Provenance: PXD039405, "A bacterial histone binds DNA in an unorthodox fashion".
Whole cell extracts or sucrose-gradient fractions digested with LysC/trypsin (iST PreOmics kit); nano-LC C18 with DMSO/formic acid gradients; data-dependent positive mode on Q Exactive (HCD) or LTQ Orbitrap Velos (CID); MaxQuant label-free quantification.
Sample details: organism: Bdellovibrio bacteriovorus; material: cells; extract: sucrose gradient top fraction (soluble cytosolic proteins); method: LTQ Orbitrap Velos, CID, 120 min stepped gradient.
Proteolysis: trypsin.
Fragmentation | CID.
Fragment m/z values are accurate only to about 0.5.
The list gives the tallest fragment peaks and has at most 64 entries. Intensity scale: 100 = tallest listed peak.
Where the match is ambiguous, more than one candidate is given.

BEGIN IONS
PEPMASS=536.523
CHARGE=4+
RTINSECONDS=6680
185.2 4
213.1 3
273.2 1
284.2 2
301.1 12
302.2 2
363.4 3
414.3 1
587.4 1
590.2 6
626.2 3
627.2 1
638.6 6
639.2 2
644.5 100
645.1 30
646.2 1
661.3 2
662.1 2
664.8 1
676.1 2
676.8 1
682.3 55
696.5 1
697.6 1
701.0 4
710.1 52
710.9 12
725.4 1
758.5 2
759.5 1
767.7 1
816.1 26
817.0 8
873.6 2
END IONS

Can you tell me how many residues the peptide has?
18 amino acid residues.

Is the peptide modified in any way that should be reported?
No, there is none to report.

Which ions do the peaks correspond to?
m/z 710.1: y12^2
m/z 816.1: y14^2 +PD
m/z 590.2: y15^3 +H
m/z 644.5: y16^3 +Y
m/z 682.3: y17^3 +L
m/z 213.1: b2 +VL
m/z 363.4: b6^2
m/z 701.0: y12-H2O^2
m/z 185.2: a2

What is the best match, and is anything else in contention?
VLYHPDPPTIHDFYGFPK
Confidence: confident, 99%

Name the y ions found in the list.
y12, y14, y15, y16 and y17.

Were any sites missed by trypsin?
No.